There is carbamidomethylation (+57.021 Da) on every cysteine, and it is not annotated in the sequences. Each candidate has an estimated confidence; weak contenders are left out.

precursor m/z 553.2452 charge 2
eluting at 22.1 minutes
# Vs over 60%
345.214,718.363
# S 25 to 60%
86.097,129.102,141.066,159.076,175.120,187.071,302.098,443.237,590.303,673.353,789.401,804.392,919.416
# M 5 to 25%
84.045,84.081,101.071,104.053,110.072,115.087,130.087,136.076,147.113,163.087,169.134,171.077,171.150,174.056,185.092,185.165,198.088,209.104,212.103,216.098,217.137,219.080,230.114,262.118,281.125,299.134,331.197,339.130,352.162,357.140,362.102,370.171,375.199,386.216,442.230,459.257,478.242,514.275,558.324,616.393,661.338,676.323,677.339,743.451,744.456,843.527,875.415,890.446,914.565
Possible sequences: {"ADDMDVNPTK": "confident"}
Modified residues: none | Calculated mass: 1104.4757 Da | Precursor error: +0.1 ppm | Matched intensity: 36% | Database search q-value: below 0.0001 | Protein: Large ribosomal subunit assembly factor BipA (typA, Q0RCR8) | Observed mass: 1104.476 Da | Residues whose order the peaks leave open: A1-D2, P8-T9
Marked peaks: 345.214 y3+, 187.071 b2+, 673.353 y6+, 302.098 b3+, 159.076 a2+, 129.102 y1-H2O+, 804.392 y7+, 919.416 y8+, 558.324 y5+, 459.257 y4+, 84.081 immonium K-NH3, 147.113 y1+, 104.053 immonium M, 362.102 internal-DDM, 442.230 y4-NH3+, 130.087 y1-NH3+
Likely also present: GGTTAGAFGPGGR [z=2] - 175.120 y1+, 216.098 b3+, 386.216 y4+, 443.237 y5+, 590.303 y6+, 661.338 y7+, 718.363 y8+, 789.401 y9+, 890.446 y10+

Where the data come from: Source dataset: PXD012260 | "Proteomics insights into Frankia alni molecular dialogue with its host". The sample originates from Frankia alni ACN14a. The protease here was trypsin. Source instrument: Q Exactive.